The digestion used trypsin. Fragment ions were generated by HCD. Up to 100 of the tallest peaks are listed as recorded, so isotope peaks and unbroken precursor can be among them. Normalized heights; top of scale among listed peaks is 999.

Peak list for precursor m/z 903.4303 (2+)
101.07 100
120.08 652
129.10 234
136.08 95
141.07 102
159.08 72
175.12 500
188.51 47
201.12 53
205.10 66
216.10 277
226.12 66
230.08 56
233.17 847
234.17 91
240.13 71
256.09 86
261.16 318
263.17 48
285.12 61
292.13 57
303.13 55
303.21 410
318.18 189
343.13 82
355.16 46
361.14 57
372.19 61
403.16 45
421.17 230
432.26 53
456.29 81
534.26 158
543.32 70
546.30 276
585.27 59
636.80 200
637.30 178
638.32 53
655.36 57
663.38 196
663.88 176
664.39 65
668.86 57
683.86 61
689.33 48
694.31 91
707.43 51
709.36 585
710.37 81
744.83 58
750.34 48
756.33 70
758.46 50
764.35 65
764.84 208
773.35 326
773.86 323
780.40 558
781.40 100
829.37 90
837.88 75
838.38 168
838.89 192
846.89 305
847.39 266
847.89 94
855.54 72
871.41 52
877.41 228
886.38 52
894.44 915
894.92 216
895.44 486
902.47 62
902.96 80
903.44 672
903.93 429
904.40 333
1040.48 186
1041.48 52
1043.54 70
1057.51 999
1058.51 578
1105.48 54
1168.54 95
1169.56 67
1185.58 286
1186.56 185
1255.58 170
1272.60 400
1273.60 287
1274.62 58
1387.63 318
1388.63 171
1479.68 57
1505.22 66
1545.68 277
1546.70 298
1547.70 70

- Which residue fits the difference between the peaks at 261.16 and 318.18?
  The step is 57.02; glycine (G) has residue mass 57.02 and matches it.

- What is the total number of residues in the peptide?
  The peptide is 15 residues long.

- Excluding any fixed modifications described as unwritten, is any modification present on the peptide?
  The answer is no.

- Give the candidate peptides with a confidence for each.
  - IFGTDSQYNAYNEKR (prob. 0.99)

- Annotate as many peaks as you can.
  101.07 [imm. Q], 120.08 [imm. F], 136.08 [imm. Y], 141.07 [GT-H2O internal], 159.08 [GT internal], 175.12 [y1], 205.10 [FG internal], 216.10 [SQ internal], 233.17 [a2], 234.17 [a2 isotope], 261.16 [b2], 292.13 [QY internal], 303.21 [y2], 318.18 [b3], 361.14 [GTDS internal], 372.19 [NEK internal], 421.17 [FGTD internal], 432.26 [y3], 534.26 [b5], 546.30 [y4], 636.80 [y10^2], 637.30 [y10^2 isotope], 694.31 [y11^2], 709.36 [y5], 710.37 [y5 isotope], 744.83 [y12^2], 764.35 [y13-H2O^2], 764.84 [y13-NH3^2], 773.35 [y13^2], 773.86 [y13^2 isotope], 780.40 [y6], 781.40 [y6 isotope], 837.88 [y14-H2O^2], 846.89 [y14^2], 847.39 [y14^2 isotope], 847.89 [y14^2 2nd isotope], 877.41 [y7-NH3], 894.44 [y7], 894.92 [prec-NH3^2], 895.44 [y7 isotope], 1040.48 [y8-NH3], 1041.48 [y8-NH3 isotope], 1057.51 [y8], 1058.51 [y8 isotope], 1168.54 [y9-NH3], 1185.58 [y9], 1255.58 [y10-NH3], 1272.60 [y10], 1273.60 [y10 isotope], 1387.63 [y11], 1388.63 [y11 isotope]

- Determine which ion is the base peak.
  The peak at m/z 1057.51 is the ion y8, which here means the last 8 residues (YNAYNEKR), charge 1+.

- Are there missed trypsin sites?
  missed=1; after K14.

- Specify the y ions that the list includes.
  y1, y2, y3, y4, y5, y6, y7, y8, y9, y10, y11, y12, y13 and y14.